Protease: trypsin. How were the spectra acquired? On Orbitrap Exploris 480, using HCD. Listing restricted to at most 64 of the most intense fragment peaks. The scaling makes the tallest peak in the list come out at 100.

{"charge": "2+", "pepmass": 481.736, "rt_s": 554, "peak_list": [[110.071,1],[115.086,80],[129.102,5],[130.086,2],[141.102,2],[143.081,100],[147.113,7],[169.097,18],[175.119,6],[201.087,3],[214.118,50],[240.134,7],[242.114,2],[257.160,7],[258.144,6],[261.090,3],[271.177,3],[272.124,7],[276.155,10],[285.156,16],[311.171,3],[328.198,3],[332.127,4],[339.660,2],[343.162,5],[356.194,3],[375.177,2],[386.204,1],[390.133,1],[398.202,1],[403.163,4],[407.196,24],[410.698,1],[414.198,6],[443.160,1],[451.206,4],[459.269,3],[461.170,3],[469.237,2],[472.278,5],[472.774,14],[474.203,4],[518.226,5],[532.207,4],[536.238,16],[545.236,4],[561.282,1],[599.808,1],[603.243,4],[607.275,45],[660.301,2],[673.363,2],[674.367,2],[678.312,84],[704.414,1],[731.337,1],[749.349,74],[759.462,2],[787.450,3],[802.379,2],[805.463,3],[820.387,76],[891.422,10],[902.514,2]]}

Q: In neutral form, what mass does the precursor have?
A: 961.457 Da [(m/z − 1.00728) × 2].

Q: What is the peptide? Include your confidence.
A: AAAAAAEMEK (prob. 0.99)

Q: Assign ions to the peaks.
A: b2 143.081, y6 678.312, a2 115.086, y8 820.387, y7 749.349, b3 214.118, y5 607.275, y3 407.196, y4 536.238, b4 285.156, y2 276.155, y9 891.422, y1 147.113, a4 257.160, internal-AAE 272.124, y2-H2O 258.144, y1-H2O 129.102, internal-AAAE 343.162, y4-H2O 518.226, internal-AEM 332.127, internal-AAEM 403.163, internal-AE 201.087, b5 356.194, internal-EM 261.090, internal-AEME 461.170, a5 328.198, y7²⁺ 375.177, y1-NH3 130.086, y6-H2O 660.301, y8-H2O 802.379, y6²⁺ 339.660, internal-EME 390.133, y7-H2O 731.337, y8²⁺ 410.698

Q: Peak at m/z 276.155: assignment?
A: The ion at m/z 276.155 is y2, corresponding to the last 2 residues (EK), charge 1+.

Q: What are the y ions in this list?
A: y1, y2, y3, y4, y5, y6, y7, y8 and y9.

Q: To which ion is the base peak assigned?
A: m/z 143.081 corresponds to b2, i.e. the first 2 residues (AA), charge 1+.

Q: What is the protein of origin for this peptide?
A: Molecular chaperone DnaK (CXU09_00410, A0AAP8NNC5), residues 61 to 70; the same sequence is also encoded elsewhere (other genes: 1).